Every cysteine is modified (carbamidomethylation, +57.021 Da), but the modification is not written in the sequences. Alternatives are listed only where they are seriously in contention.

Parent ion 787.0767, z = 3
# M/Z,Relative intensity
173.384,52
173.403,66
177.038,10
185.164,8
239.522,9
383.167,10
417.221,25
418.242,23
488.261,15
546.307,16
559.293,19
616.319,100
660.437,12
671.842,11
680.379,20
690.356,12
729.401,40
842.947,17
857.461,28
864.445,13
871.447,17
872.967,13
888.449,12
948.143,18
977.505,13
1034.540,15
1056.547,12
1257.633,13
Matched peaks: {"y5": 417.22, "y6": 488.26, "y7": 559.29, "y8": 616.32, "y9": 729.40, "y10": 857.46, "y13": 1056.55, "y15": 1257.63, "b8": 888.45, "b8-NH3": 871.45}
Proposed peptides: {"QGNLLYQATLNSGAAQLGAAGAGGR": 0.90}
PTMs: none; Monoisotopic mass: 2358.2040 Da; Precursor mass error: +1.8 ppm; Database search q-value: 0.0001; Source protein: Flagellar hook protein FlgE (flgE, A0A0D8FTH9); Position in protein: 360-384

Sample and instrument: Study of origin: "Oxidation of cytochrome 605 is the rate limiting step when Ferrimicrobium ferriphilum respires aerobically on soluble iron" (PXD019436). organism=Ferrimicrobium acidiphilum DSM 19497. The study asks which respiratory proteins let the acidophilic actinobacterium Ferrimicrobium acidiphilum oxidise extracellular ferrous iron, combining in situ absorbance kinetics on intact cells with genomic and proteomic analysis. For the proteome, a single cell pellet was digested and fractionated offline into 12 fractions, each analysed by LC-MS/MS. The sample: run type: fraction series; strain: DSM 19497; material: cells; fraction: basic reverse phase fraction 04. Cleavage enzyme: trypsin. MS/MS on Orbitrap Fusion, fragmentation by HCD.